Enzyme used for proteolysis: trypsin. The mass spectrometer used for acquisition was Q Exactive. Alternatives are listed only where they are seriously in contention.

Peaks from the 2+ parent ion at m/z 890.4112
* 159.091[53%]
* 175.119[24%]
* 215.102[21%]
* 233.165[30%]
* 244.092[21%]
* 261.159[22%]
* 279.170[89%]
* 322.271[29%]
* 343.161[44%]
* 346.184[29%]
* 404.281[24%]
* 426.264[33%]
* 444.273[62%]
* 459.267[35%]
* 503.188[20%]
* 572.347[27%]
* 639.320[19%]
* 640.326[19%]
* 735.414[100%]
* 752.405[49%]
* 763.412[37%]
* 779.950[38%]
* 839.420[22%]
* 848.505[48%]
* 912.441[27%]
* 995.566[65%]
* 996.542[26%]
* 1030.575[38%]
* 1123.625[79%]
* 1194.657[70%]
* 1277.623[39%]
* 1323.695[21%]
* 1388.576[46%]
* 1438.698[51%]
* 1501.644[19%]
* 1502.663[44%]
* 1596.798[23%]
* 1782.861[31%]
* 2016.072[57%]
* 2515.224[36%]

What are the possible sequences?
VDQC[Carbamidomethyl]SC[Carbamidomethyl]PAVHSFIFI (very high, 99%)

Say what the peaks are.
[(279.170, "y2 +FI"), (763.412, "y6"), (1030.575, "y9 +PAV"), (1277.623, "y11 +SC[Carbamidomethyl]"), (639.320, "y11^2"), (215.102, "b2 +VD"), (343.161, "b3 +Q"), (503.188, "b4 +C[Carbamidomethyl]"), (1388.576, "b12"), (1501.644, "b13 +I"), (261.159, "y2-H2O")]

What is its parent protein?
Somatomedin-B and thrombospondin type-1 domain-containing protein (SBSPON, Q8IVN8), residues 250 to 264.